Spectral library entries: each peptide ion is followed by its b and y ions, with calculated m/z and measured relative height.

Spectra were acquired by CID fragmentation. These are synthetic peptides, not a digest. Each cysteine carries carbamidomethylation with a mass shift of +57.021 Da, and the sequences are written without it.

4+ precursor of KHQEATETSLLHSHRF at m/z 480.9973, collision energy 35
166.086	3	y1
175.092	1	b4(3+)
197.614	1	b3(2+)
230.127	2	y3(2+)
232.454	2	b6(3+)
262.135	4	b4(2+)
266.145	9	y6(3+)
266.161	9	b2
273.643	3	y4(2+)
297.653	19	b5(2+)
303.840	1	y7(3+)
309.151	1	b8(3+)
322.187	4	y2
338.161	1	b9(3+)
342.172	12	y5(2+)
348.177	14	b6(2+)
366.533	3	y9(3+)
375.856	1	b10(3+)
394.220	7	b3
398.714	9	y6(2+)
409.547	1	y10(3+)
412.698	16	b7(2+)
413.551	7	b11(3+)
443.230	17	y11(3+)
455.256	11	y7(2+)
459.237	16	b12(3+)
459.246	16	y3
463.222	18	b8(2+)
488.248	2	b13(3+)
498.772	30	y8(2+)
506.738	6	b9(2+)
509.923	1	y13(3+)
523.262	3	b4
546.278	39	y4
549.296	100	y9(2+)
552.609	3	y14(3+)
563.280	5	b10(2+)
594.299	10	b5
598.296	7	y15(3+)
613.817	62	y10(2+)
619.822	6	b11(2+)
664.341	67	y11(2+)
683.337	9	y5
688.352	1	b12(2+)
695.347	3	b6
699.860	9	y12(2+)
764.381	1	y13(2+)
796.421	1	y6
824.390	2	b7
828.410	1	y14(2+)
878.448	1	b15(2+)
909.505	1	y7
925.437	1	b8
996.537	1	y8
1097.585	1	y9
1125.553	1	b10
1238.638	1	b11

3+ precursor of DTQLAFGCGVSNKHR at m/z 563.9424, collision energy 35
175.119	2	y1
217.082	5	b2
220.640	1	y3(2+)
312.178	4	y2
321.178	3	y5(2+)
345.140	13	b3
370.712	2	y6(2+)
399.222	4	y7(2+)
440.273	7	y3
458.225	20	b4
479.238	7	y8(2+)
507.749	30	y9(2+)
529.262	28	b5
554.316	35	y4
581.283	77	y10(2+)
616.801	86	y11(2+)
641.348	3	y5
673.343	100	y12(2+)
676.330	7	b6
733.352	8	b7
737.373	68	y13(2+)
740.416	8	y6
758.354	3	b14(2+)
787.896	3	y14(2+)
797.438	1	y7
893.382	1	b8
950.404	1	b9
957.468	1	y8
1014.490	1	y9
1049.472	1	b10

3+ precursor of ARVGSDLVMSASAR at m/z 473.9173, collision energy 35
164.111	1	b3(2+)
167.098	1	y3(2+)
175.119	20	y1
228.146	2	b2
236.137	1	b5(2+)
246.132	11	y5(2+)
246.156	11	y2
311.652	48	y6(2+)
327.214	5	b3
333.188	22	y3
350.193	16	b7(2+)
361.187	11	y7(2+)
384.235	4	b4
399.727	100	b8(2+)
404.225	25	y4
417.729	13	y8(2+)
465.247	49	b9(2+)
471.267	1	b5
491.257	55	y5
508.763	22	b10(2+)
518.758	2	y10(2+)
544.282	18	b11(2+)
547.269	7	y11(2+)
586.294	12	b6
587.798	14	b12(2+)
596.803	5	y12(2+)
622.298	63	y6
623.316	22	b13(2+)
674.854	35	y13(2+)
699.378	27	b7
721.366	8	y7
798.447	32	b8
834.450	1	y8
929.487	2	b9
1016.519	1	b10
1087.556	1	b11
1192.599	1	y12

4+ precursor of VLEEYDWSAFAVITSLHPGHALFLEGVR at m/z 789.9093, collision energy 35
274.187	1	y2
331.209	2	y3
342.202	3	b3
360.706	1	y6(2+)
399.224	1	y11(3+)
417.248	1	y7(2+)
460.251	2	y4
471.245	7	b4
482.605	1	y13(3+)
511.616	2	y14(3+)
521.296	2	y9(2+)
545.298	3	y15(3+)
573.336	3	y5
582.993	3	y16(3+)
598.333	15	y11(2+)
616.016	7	y17(3+)
634.308	6	b5
639.695	7	y18(3+)
666.862	13	y12(2+)
688.718	10	y19(3+)
720.404	6	y6
723.404	12	y13(2+)
741.408	25	y21(3+)
749.335	4	b6
751.704	1	b20(3+)
766.920	31	y14(2+)
803.434	17	y22(3+)
813.078	1	b22(3+)
817.444	45	y15(2+)
833.488	3	y7
873.986	55	y16(2+)
899.795	2	b24(3+)
904.525	5	y8
923.520	37	y17(2+)
935.415	6	b7
942.809	4	b25(3+)
959.039	28	y18(2+)
961.817	3	b26(3+)
981.486	2	b17(2+)
982.159	100	y26(3+)
994.839	1	b27(3+)
1022.447	2	b8
1041.584	1	y9
1058.523	1	b19(2+)
1093.484	7	b9
1127.052	2	b20(2+)
1162.571	1	b21(2+)
1195.658	4	y11
1204.647	13	y22(2+)
1219.113	1	b22(2+)
1240.552	3	b10
1311.589	5	b11
1332.717	1	y12
1410.658	3	b12
1413.710	1	b25(2+)
1491.755	1	b27(2+)
1523.742	1	b13
1624.789	1	b14